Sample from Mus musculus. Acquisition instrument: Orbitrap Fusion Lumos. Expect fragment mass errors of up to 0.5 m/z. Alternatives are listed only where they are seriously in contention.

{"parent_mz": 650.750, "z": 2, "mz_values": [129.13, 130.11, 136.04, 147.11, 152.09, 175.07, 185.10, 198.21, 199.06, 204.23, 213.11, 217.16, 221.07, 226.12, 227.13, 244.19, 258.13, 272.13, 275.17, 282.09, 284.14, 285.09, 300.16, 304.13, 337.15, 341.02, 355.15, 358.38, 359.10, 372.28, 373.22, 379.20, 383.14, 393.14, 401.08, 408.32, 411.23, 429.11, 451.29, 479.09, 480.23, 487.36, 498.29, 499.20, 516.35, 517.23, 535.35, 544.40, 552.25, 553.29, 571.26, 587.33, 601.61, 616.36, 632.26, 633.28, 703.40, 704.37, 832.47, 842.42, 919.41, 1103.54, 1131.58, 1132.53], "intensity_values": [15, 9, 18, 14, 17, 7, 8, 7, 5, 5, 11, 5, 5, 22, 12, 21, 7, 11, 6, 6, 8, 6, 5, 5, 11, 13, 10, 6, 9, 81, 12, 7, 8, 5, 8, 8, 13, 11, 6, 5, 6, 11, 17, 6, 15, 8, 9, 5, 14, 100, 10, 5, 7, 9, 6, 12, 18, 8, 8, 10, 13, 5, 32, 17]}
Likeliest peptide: VS(ph)DSESEDPQK
Match probability: 0.90
Next best: VSDS(ph)ESEDPQK (prob. 0.10)
Mods: phosphorylation on S2 | Molecular formula: C48H78N13O27P | Theoretical neutral mass: 1299.4868 Da | Matched intensity: 31% | Protein match: Protein IWS1 homolog (Iws1, Q8C1D8) | Organism: Mus musculus | Neutral mass: 1299.485 Da
Marked peaks for the first candidate:
| m/z | ion |
|---|---|
| 129.13 | y1-H2O |
| 147.11 | y1 |
| 258.13 | y2-NH3 |
| 275.17 | y2 |
| 284.14 | b3-H3PO4 |
| 355.15 | y3-NH3 |
| 372.28 | y3 |
| 373.22 | y3 isotope |
| 487.36 | y4 |
| 552.25 | y10-H3PO4 2+ |
| 587.33 | b6-H3PO4 |
| 616.36 | y5 |
| 703.40 | y6 |
| 704.37 | y6 isotope |
| 832.47 | y7 |
| 919.41 | y8 |
| 1103.54 | y10-H3PO4 |